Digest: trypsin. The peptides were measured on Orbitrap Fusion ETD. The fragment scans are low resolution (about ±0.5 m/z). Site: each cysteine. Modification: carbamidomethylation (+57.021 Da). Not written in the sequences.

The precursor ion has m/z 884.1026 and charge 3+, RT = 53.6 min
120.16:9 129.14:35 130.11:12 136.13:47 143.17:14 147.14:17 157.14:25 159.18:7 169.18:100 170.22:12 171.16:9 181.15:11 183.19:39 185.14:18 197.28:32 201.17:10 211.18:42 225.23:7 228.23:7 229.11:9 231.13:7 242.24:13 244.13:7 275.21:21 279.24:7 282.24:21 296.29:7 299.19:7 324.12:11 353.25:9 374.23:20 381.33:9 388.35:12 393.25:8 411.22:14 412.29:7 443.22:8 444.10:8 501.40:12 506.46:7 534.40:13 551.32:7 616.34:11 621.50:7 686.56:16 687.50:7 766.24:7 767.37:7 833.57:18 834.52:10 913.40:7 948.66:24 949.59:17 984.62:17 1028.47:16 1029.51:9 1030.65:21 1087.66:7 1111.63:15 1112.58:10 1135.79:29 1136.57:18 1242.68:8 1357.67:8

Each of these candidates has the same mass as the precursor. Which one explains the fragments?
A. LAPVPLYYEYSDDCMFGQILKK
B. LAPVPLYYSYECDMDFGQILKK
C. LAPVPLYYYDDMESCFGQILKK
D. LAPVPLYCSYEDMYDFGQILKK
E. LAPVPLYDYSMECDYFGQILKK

Candidate D. Tally of matched b and y ions: 12 for A, 12 for B, 12 for C, 16 for D and 14 for E.

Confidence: very high, 99%
Explained peaks:
* 147.14 = y1
* 275.21 = y2
* 388.35 = y3
* 501.40 = y4
* 686.56 = y6
* 833.57 = y7
* 948.66 = y8
* 1111.63 = y9
* 1242.68 = y10
* 1357.67 = y11
* 1030.65 = y16++
* 1135.79 = y18++
* 185.14 = b2
* 282.24 = b3
* 381.33 = b4
* 296.29 = b6++
* 129.14 = y1-H2O
* 157.14 = a2
* 353.25 = a4
* 120.16 = immonium F
* 136.13 = immonium Y
* 687.50 = y6 13C
* 834.52 = y7 13C
* 949.59 = y8 13C
* 1112.58 = y9 13C